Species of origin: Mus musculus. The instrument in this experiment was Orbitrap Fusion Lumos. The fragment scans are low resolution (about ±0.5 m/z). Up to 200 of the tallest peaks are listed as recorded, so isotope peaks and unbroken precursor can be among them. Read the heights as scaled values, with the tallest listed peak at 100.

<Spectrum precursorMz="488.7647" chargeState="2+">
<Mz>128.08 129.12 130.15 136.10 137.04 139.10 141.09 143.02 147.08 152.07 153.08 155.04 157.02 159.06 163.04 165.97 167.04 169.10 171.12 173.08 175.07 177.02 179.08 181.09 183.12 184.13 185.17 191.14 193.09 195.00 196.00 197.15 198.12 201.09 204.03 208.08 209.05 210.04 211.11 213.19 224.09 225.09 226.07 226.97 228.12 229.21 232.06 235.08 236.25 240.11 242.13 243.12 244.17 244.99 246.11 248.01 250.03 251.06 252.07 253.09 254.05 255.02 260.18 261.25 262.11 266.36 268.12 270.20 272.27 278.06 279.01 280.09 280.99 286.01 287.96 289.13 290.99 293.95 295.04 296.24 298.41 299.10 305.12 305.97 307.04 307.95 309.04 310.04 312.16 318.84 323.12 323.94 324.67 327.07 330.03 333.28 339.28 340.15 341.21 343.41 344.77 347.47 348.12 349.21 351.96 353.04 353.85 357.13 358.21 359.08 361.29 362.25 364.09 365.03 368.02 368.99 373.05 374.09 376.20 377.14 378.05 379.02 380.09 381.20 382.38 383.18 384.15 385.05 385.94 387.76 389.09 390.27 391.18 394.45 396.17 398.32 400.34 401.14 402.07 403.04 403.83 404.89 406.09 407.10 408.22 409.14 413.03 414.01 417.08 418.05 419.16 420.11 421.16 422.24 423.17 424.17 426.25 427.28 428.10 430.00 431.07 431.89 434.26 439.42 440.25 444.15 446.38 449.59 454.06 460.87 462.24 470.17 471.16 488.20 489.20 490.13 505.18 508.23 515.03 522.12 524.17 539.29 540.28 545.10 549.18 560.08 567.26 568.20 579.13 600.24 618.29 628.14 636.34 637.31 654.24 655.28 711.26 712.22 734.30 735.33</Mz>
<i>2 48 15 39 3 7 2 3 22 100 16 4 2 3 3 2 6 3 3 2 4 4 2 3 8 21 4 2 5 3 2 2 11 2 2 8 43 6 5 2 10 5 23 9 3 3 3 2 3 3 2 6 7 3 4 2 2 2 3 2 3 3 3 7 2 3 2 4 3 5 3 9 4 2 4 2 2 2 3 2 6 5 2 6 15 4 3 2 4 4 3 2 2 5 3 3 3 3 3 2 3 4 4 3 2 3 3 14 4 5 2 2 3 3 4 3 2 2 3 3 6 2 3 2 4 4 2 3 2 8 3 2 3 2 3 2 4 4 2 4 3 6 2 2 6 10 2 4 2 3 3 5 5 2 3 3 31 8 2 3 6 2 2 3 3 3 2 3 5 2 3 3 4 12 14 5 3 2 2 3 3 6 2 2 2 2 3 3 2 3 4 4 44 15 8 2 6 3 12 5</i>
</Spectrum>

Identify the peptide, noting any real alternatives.
KPLNS(ph)IPK (fairly confident, 95%)

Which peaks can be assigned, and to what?
129.12: y_1-18, 147.08: y_1, 198.12: a_2, 209.05: b_2-17, 226.07: b_2, 357.13: y_3, 358.21: y_3 13C, 426.25: y_4-98, 427.28: y_4-98 13C, 734.30: y_6-17, 735.33: y_6-17 13C

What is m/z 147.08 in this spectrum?
The ion y_1 accounts for m/z 147.08: the last residue (K), charge 1+.

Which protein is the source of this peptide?
Protein shortage in chiasmata 1 ortholog (Shoc1, A2ALV5), residues 256 to 263.